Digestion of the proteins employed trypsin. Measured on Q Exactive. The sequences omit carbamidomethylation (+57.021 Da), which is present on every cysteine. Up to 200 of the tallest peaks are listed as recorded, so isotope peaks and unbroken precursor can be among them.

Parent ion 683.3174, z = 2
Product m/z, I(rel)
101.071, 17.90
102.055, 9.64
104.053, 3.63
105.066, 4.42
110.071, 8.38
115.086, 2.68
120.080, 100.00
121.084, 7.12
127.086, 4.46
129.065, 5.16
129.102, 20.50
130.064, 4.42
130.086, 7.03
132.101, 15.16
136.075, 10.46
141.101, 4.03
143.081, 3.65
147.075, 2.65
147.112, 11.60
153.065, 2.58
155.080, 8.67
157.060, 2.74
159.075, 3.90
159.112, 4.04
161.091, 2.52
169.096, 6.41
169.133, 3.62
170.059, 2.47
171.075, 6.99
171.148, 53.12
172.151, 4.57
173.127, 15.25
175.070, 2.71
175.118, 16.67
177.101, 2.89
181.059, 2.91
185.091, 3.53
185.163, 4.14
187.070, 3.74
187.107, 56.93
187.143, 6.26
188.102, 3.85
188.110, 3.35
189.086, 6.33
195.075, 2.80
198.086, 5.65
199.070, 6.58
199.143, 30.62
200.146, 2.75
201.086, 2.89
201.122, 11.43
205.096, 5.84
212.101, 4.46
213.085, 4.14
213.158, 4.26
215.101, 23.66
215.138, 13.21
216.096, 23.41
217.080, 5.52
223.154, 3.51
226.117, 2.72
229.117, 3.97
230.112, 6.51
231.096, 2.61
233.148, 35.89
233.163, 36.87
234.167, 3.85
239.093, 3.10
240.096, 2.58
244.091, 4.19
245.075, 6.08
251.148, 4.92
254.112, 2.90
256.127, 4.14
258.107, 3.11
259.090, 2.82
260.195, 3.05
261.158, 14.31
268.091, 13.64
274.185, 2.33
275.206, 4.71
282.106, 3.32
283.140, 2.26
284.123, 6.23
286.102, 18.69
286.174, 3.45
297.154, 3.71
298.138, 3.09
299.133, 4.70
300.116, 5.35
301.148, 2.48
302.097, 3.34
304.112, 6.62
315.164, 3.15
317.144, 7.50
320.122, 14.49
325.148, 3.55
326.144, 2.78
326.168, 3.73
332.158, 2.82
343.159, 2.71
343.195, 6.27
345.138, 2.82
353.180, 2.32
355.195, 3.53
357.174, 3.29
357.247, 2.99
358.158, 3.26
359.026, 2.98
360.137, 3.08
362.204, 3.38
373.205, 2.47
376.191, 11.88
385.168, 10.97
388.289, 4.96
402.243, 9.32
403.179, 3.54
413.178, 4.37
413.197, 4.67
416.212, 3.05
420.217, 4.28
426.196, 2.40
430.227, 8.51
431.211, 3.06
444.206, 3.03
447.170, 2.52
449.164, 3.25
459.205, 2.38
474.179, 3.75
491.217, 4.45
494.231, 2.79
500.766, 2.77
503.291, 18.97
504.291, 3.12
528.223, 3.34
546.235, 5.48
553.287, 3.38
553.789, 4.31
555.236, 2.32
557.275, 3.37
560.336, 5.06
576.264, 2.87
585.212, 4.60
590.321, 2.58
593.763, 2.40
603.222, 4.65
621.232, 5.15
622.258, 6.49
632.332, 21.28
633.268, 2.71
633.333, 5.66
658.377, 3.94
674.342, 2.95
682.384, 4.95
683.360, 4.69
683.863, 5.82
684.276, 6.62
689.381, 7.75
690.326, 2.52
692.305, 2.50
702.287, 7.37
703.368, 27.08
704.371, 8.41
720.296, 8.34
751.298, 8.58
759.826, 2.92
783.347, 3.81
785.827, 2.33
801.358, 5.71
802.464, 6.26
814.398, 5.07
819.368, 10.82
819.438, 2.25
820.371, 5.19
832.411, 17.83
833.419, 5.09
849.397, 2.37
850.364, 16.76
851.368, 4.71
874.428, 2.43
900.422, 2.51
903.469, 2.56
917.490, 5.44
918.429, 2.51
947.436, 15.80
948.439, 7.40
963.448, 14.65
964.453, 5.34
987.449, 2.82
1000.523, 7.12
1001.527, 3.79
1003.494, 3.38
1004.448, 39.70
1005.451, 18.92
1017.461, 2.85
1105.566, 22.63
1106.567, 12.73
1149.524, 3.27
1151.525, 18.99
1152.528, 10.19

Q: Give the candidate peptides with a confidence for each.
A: DVFGDEAETGAVR
ID confidence: firm

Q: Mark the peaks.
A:
ion	m/z
imm E	102.055
imm F	120.080
imm F isotope	121.084
y1+	175.118
a2+	187.107
a2+ isotope	188.110
int TGA-H2O	212.101
b2+	215.101
int TGA	230.112
y2+	274.185
int GDE	302.097
int FGD	320.122
y4+	402.243
int FGDE	449.164
y5+	503.291
y5+ isotope	504.291
y11++	576.264
y6+	632.332
y6+ isotope	633.333
y7+	703.368
y7+ isotope	704.371
y8-H2O+	814.398
y8+	832.411
y8+ isotope	833.419
y9+	947.436
y9+ isotope	948.439
y10+	1004.448
y10+ isotope	1005.451
y11+	1151.525
y11+ isotope	1152.528
Likely co-fragmented peptide: VVSSSTEEVSQTL, 2+, precursor 683.34. Ions: y1+ 132.101, b2+ 199.143, y2+ 233.148, b3+ 286.174, b4+ 373.205, b7+ 690.326, b8+ 819.368, b9+ 918.429